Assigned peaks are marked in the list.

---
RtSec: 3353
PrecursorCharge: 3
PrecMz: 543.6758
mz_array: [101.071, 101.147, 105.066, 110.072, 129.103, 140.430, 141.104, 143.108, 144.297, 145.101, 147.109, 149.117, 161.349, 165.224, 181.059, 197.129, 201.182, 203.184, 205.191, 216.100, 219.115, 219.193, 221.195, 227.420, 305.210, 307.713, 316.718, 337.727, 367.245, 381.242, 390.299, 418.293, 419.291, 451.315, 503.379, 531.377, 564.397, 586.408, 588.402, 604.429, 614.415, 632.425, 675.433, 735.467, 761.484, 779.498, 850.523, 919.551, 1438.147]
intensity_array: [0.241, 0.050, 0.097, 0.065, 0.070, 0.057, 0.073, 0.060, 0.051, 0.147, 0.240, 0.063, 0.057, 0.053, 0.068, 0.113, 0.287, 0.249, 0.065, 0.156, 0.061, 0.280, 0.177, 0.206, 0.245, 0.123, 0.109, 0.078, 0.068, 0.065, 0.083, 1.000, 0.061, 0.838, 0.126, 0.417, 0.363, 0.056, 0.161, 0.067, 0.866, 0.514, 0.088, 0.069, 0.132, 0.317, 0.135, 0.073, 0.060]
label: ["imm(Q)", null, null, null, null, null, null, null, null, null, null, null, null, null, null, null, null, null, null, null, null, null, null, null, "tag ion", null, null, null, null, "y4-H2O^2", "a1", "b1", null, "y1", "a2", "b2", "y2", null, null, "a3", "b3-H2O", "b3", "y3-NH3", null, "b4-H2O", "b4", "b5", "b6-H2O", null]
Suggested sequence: (itraq8)-LLTFASQLK(itraq8)
How sure: near certain, 99%
Mods: an iTRAQ 8-plex tag on the N-terminus and an iTRAQ 8-plex tag on K9
Monoisotopic mass: 1628.0123 Da
Share of listed intensity explained: 61%
Bond coverage: 7 of 8
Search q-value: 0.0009

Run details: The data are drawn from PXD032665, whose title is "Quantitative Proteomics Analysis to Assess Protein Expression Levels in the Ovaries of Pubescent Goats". The sample was taken from Capra hircus. Experimental condition: strain: Anhui white goat; material: ovary; itraq mix: prepubertal and pubertal ovaries. The peptides result from digestion with trypsin. Acquired on Q Exactive HF.